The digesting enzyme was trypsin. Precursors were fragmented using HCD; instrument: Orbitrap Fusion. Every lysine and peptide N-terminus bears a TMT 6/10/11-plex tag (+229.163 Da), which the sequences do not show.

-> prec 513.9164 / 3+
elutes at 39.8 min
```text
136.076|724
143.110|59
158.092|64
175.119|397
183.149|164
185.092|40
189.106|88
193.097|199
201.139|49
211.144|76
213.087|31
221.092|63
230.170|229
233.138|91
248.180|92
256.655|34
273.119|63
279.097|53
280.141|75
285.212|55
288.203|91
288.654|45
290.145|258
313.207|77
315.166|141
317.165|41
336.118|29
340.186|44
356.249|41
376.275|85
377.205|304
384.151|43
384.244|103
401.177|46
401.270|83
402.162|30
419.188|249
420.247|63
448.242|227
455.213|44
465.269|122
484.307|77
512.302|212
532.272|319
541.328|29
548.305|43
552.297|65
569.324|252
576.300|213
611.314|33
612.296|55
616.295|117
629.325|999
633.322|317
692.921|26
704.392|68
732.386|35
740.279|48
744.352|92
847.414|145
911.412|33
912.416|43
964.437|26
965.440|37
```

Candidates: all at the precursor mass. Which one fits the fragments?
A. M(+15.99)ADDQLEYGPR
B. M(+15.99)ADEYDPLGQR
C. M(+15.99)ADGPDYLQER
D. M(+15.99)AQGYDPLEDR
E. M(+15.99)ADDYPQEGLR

Select D (M(+15.99)AQGYDPLEDR). The b and y ion matches total 3 for A, 3 for B, 3 for C, 13 for D and 4 for E.

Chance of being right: 99%
Fragment ions: 136.076: Imm-Y, 158.092: y1-NH3, 175.119: y1, 183.149: int PL-CO, 185.092: int DP-CO, 193.097: int GY-CO, 211.144: int PL, 213.087: int DP, 221.092: int GY, 230.170: tag ion, 273.119: y2-NH3, 279.097: int YD, 290.145: y2, 315.166: y5²⁺, 336.118: int GYD, 340.186: int PLE, 377.205: b1, 384.244: b2-CH4SO, 401.177: y3-H2O, 402.162: y3-NH3, 419.188: y3, 420.247: a2, 448.242: b2, 455.213: int DPLE, 512.302: b3-CH4SO, 532.272: y4, 548.305: a3, 569.324: b4-CH4SO, 576.300: b3, 611.314: y5-H2O, 612.296: y5-NH3, 616.295: b4-NH3, 629.325: y5, 633.322: b4, 732.386: b5-CH4SO, 744.352: y6, 847.414: b6-CH4SO, 911.412: b6, 964.437: y8